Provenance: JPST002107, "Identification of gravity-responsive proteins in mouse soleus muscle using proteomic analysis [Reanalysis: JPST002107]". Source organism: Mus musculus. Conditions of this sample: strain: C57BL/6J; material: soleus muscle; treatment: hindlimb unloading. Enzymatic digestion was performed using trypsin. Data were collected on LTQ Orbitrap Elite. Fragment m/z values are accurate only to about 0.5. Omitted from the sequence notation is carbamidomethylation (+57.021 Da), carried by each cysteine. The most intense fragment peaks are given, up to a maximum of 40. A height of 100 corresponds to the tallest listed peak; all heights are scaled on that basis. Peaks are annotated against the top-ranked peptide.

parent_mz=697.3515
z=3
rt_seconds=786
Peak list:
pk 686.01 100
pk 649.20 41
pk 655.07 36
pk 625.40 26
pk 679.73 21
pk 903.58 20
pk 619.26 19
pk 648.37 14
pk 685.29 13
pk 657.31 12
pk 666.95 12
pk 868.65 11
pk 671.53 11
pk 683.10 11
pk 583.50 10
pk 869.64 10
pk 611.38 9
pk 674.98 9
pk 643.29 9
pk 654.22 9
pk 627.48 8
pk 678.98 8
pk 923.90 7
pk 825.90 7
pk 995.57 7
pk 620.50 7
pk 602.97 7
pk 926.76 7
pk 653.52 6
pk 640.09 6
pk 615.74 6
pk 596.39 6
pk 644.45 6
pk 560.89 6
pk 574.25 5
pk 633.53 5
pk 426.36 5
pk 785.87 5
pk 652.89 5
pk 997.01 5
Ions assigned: -
Shortlist: no peptide assigned
Neutral mass: 2089.033 Da